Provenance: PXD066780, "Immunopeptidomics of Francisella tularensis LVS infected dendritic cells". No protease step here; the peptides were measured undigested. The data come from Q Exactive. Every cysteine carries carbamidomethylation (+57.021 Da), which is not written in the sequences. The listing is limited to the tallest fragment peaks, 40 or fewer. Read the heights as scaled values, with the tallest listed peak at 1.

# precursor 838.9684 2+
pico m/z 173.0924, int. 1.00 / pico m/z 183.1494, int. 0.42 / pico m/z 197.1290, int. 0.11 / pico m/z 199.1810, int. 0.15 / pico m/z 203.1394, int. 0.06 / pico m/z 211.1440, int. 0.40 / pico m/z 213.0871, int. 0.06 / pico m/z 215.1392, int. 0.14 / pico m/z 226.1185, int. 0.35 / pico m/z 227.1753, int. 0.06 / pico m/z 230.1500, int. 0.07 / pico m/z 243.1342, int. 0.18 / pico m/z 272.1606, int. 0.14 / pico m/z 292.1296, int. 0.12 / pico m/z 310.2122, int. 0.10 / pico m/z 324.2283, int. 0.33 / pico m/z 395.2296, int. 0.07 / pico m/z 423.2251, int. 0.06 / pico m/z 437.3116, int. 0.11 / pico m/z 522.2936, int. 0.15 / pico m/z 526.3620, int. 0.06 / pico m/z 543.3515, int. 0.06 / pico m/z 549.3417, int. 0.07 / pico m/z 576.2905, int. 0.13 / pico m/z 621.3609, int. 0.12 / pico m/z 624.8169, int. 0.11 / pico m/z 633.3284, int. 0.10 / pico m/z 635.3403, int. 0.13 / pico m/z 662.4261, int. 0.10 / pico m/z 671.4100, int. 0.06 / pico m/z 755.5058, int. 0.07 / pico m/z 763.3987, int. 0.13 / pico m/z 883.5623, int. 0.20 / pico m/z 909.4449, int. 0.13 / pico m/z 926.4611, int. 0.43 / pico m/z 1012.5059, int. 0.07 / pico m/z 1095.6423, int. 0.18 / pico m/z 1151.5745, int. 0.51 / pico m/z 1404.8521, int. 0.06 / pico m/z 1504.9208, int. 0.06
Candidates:
* LETKYQYPQPLLIA	confident, 99%
PTMs: none; Formula: C80H125N17O22; Precursor mass error: +2.2 ppm; Explained intensity: 36%; Cleavages seen: 7 of 13; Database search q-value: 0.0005; Protein: Protein orai-2 (Orai2, Q8BH10); Observed mass: 1675.922 Da; Residues the ladder does not order: L1-E2, T3-Y5, P8-Q9, I13-A14
Fragment ions: {"203.1394": "y2+", "526.3620": "y5+", "243.1342": "b2+", "635.3403": "b5+", "763.3987": "b6+", "926.4611": "b7+", "1151.5745": "b9+", "576.2905": "b9++", "624.8169": "b10++", "215.1392": "a2+", "324.2283": "internal PLL", "437.3116": "internal PLLI", "549.3417": "internal PQPLL", "662.4261": "internal PQPLLI"}